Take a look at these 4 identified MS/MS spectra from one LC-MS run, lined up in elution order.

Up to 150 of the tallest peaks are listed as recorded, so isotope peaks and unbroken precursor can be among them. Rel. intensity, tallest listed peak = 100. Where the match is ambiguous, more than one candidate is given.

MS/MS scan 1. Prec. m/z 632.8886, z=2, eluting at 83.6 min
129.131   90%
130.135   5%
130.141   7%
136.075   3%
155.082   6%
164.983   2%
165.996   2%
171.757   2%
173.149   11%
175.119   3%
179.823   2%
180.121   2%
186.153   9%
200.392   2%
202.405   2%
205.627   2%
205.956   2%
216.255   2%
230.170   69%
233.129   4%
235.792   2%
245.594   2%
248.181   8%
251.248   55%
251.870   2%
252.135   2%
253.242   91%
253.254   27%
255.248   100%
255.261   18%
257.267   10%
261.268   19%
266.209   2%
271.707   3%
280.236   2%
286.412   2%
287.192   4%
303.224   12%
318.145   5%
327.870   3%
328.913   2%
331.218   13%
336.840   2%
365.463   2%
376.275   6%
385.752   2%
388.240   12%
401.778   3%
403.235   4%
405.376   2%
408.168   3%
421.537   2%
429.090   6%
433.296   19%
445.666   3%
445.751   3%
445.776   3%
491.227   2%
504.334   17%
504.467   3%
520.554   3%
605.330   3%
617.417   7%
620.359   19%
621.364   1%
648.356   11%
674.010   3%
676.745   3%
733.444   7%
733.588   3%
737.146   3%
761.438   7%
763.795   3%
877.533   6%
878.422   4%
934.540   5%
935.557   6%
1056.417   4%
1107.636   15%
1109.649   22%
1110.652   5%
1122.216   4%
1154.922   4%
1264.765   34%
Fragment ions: tag reporter = 129.131, tag reporter = 130.135, tag reporter = 130.141, imm(Y) = 136.075, tag ion = 230.170, a1 = 303.224, b1 = 331.218, y1 = 376.275, b2 = 388.240, y2 = 433.296, y3 = 504.334, y4 = 617.417, a4 = 620.359, a4 13C = 621.364, b4 = 648.356, a5 = 733.444, b5 = 761.438, y6 = 877.533, precursor = 1264.765
Rank 1: [TMT6plex]-TGPYLAGK[TMT6plex]
Confidence in the match: almost certain, 99%
Also possible: none
PTMs: a TMT 6/10/11-plex tag on the N-terminus and a TMT 6/10/11-plex tag on K8
Formula: C53[13C]8H99N11[15N]2O15
Theoretical neutral mass: 1263.7593 Da
Matched intensity: 39%

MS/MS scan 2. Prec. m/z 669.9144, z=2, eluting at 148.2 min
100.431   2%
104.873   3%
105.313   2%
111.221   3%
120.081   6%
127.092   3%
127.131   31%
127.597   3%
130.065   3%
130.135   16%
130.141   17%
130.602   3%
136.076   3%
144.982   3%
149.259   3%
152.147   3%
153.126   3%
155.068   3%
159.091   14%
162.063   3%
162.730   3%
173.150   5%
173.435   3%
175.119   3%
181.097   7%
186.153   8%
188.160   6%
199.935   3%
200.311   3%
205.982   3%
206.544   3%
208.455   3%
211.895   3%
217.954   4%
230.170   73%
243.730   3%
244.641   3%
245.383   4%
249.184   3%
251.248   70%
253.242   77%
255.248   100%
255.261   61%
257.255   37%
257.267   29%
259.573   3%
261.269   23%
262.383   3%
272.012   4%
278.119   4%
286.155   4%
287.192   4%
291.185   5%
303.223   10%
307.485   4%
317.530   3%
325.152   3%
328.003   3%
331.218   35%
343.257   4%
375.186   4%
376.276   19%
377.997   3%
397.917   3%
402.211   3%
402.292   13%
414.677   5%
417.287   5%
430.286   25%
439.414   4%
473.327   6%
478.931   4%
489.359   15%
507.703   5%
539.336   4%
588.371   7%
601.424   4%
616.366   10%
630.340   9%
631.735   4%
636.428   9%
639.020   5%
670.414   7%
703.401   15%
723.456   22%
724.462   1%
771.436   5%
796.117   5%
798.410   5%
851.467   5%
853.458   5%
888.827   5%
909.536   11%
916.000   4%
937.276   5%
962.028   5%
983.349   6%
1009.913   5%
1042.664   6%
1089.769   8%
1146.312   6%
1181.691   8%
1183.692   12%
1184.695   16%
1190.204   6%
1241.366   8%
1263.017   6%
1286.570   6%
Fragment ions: imm(F) = 120.081, tag reporter = 127.131, tag reporter = 130.135, tag reporter = 130.141, imm(W) = 159.091, tag ion = 230.170, a1 = 303.223, b1 = 331.218, y1 = 376.276, a2 = 402.292, b2 = 430.286, y2 = 489.359, a3 = 588.371, b3 = 616.366, y3 = 636.428, b4 = 703.401, y4 = 723.456, y4 13C = 724.462, y5 = 909.536
Rank 1: [TMT6plex]-TVWSFLK[TMT6plex]
Confidence in the match: almost certain, 99%
Also possible: none
PTMs: a TMT 6/10/11-plex tag on the N-terminus and a TMT 6/10/11-plex tag on K7
Formula: C60[13C]8H105N11[15N]2O14
Theoretical neutral mass: 1337.8113 Da
Matched intensity: 31%

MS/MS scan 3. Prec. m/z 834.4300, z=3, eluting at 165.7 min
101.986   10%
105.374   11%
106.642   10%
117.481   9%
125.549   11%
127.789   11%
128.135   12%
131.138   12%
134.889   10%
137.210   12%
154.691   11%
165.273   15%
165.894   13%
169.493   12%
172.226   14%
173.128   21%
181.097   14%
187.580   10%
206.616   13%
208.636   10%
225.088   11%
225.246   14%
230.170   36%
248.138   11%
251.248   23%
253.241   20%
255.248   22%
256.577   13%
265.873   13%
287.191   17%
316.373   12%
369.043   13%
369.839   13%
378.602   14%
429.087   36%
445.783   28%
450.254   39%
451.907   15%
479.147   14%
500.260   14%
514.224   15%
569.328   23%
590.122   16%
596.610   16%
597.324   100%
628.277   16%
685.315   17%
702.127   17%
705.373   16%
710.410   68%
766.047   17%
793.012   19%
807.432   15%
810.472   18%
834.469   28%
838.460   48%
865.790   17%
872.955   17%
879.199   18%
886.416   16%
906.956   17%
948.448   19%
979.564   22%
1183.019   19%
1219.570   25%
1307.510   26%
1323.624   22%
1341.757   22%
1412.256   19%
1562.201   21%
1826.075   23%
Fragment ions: tag reporter = 128.135, tag reporter = 131.138, tag ion = 230.170, b1 = 287.191, b2 = 450.254, a3 = 569.328, b3 = 597.324, y6 = 705.373, b4 = 710.410, a5 = 810.472, b5 = 838.460, y8 = 948.448, y11 = 1219.570
Rank 1: [TMT6plex]-GYFIQPTVFGDVQDNMTIAR
Confidence in the match: highly likely, 90%
Also possible: none
PTMs: a TMT 6/10/11-plex tag on the N-terminus
Formula: C110[13C]4H174N27[15N]O33S
Theoretical neutral mass: 2500.2623 Da
Matched intensity: 32%

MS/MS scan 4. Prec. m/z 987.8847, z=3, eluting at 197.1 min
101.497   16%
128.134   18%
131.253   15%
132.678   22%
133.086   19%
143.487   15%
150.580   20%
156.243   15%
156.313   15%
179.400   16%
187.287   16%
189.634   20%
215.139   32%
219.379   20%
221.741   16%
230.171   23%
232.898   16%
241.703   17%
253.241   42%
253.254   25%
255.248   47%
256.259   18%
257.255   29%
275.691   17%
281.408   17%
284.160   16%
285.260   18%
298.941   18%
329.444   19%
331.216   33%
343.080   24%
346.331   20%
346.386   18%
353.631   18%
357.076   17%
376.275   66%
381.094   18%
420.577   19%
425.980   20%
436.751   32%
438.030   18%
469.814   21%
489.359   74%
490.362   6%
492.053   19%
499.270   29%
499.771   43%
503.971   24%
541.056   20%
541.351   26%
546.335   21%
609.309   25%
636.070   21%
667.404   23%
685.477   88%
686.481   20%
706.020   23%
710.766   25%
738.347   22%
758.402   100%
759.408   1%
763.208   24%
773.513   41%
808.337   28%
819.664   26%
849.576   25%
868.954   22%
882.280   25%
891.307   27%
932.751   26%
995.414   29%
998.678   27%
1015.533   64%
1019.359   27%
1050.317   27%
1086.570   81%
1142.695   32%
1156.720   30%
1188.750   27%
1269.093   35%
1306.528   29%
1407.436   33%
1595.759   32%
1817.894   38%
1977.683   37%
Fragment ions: tag reporter = 128.134, tag ion = 230.171, int. SPV = 284.160, b1 = 331.216, y1 = 376.275, y2 = 489.359, y2 13C = 490.362, b3 = 541.351, y4 = 685.477, y4 13C = 686.481, b5 = 758.402, b5 13C = 759.408, b8 = 1015.533, b9 = 1086.570
Rank 1: [TMT6plex]-TPIGC[Carbamidomethyl]LSGALSTLTLSDLC[Carbamidomethyl]SPVIK[TMT6plex]
Confidence in the match: highly likely, 90%
Also possible: none
PTMs: a TMT 6/10/11-plex tag on the N-terminus, carbamidomethylation on C5, carbamidomethylation on C19 and a TMT 6/10/11-plex tag on K24
Formula: C124[13C]8H227N29[15N]2O40S2
Theoretical neutral mass: 2960.6332 Da
Matched intensity: 26%

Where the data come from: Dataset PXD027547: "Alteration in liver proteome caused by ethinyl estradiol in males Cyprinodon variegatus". Species of origin: Cyprinodon variegatus. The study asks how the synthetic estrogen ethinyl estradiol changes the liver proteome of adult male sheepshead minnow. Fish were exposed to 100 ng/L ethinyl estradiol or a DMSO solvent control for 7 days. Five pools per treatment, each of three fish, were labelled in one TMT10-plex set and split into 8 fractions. The sample: run type: fraction series; material: liver; sex: male; TMT mix: 5 ethinyl estradiol 100 ng/L pools and 5 solvent control (DMSO) pools; time: 7 days exposure. Digestion protease: trypsin. The instrument in this experiment was LTQ Orbitrap Elite.